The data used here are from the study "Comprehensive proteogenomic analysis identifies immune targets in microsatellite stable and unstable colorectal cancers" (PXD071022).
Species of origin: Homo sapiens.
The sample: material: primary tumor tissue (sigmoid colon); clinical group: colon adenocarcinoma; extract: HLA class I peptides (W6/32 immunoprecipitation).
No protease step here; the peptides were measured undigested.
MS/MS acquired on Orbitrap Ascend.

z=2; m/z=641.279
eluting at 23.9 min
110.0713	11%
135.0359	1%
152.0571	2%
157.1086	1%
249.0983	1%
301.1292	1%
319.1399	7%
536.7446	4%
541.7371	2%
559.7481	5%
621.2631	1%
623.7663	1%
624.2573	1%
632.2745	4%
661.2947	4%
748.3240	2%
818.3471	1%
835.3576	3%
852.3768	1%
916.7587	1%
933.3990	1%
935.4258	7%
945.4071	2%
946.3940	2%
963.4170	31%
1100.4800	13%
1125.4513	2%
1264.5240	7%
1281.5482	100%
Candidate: RPYEDSSQHY
Match confidence: 0.99
Modifications: none; Theoretical neutral mass: 1280.5422 Da; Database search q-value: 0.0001; From protein: Protein SSXT (SS18, Q15532); Location: 312-321; Residues the ladder does not order: P2-D5
Peak assignments: y2 319.1399; y5 621.2631; y9 1125.4513; b5 661.2947; b6 748.3240; b7 835.3576; b8 963.4170; b9 1100.4800; y2-H2O 301.1292; b8-H2O 945.4071; b8-NH3 946.3940; b9-H2O^2+ 541.7371; a8 935.4258; precursor-H2O^2+ 632.2745; precursor 1281.5482; imm(H) 110.0713